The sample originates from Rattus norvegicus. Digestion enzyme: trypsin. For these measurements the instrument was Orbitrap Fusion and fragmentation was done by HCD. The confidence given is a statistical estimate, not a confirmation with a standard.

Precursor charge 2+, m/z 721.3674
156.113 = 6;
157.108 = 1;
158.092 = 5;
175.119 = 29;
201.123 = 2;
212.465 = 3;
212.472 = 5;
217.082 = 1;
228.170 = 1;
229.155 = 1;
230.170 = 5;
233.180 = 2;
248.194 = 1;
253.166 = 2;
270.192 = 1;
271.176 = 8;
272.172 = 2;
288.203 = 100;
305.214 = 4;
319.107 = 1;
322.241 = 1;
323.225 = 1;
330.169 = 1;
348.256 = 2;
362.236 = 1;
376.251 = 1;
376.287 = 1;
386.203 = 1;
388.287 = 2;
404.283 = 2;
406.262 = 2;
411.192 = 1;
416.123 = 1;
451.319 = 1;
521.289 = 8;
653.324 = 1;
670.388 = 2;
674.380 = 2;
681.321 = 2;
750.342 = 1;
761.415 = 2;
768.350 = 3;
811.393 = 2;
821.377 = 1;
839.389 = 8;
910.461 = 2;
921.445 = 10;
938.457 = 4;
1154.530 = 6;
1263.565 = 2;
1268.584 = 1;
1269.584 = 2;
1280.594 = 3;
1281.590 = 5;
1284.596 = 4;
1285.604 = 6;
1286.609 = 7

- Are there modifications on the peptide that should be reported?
  Yes. Modification entry: a TMTpro tag on the N-terminus and carbamidomethylation on C3.

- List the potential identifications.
  [+304.2071]-TDC[+57.0215]SAVTDIR
Conf.: confident

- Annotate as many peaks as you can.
  157.11  y1-H2O
158.09  y1-NH3
175.12  y1
201.12  VT internal
217.08  TD internal
270.19  y2-H2O
271.18  y2-NH3
288.20  y2
305.21  whole tag
319.11  C[+57.0215]SA internal
386.20  y3-NH3
406.26  b1
521.29  b2
653.32  a3
674.38  y6
681.32  b3
750.34  b4-H2O
761.42  y7
768.35  b4
811.39  a5
821.38  b5-H2O
839.39  b5
910.46  a6
921.45  y8
938.46  b6
1154.53  b8

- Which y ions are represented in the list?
  y1, y2, y6, y7 and y8.

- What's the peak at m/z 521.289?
  m/z 521.289 = b2; the first 2 residues (TD), charge 1+.

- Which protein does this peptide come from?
  protein-tyrosine-phosphatase (Ptprj, A0A0G2JXZ9), residues 555 to 564 (other genes whose proteins hold it: 1).